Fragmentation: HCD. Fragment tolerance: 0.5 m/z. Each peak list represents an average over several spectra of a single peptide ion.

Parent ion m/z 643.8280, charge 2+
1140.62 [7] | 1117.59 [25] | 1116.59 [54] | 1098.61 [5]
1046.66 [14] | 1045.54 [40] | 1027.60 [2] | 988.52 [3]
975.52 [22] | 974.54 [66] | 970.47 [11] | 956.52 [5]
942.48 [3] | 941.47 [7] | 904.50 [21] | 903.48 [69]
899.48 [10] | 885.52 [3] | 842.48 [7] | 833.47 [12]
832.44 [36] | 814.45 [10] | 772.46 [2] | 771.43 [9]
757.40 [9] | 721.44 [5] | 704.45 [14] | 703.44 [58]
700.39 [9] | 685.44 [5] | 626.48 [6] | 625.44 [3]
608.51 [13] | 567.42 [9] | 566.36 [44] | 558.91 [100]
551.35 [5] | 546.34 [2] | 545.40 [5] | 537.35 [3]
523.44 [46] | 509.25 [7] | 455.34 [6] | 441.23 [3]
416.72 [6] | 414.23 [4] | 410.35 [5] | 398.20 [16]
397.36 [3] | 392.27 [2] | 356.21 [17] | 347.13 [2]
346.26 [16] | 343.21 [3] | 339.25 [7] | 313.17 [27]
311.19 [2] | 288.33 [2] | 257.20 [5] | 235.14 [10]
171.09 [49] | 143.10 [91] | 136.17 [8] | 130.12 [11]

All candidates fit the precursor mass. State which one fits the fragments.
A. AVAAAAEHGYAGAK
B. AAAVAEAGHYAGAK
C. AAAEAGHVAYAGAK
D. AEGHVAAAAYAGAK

Candidate A: AVAAAAEHGYAGAK. Ion matches (b and y): 19 for A, 11 for B, 9 for C and 6 for D.

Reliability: 99%
Annotation:
mz,ion
130.12,y1-NH3
136.17,immonium Y
143.10,a2
171.09,b2
257.20,y3-H2O
313.17,b4
346.26,y4
356.21,a5
416.72,y8^2
455.34,b6
509.25,y5
523.44,y11^2
558.91,y12^2
566.36,y6
567.42,y6 iso1
608.51,y13^2
685.44,y7-H2O
703.44,y7
704.45,y7 iso1
721.44,b8
814.45,y8-H2O
832.44,y8
833.47,y8 iso1
885.52,y9-H2O
903.48,y9
904.50,y9 iso1
941.47,b10
942.48,b10 iso1
956.52,y10-H2O
974.54,y10
975.52,y10 iso1
1027.60,y11-H2O
1045.54,y11
1046.66,y11 iso1
1098.61,y12-H2O
1116.59,y12
1117.59,y12 iso1
1140.62,b13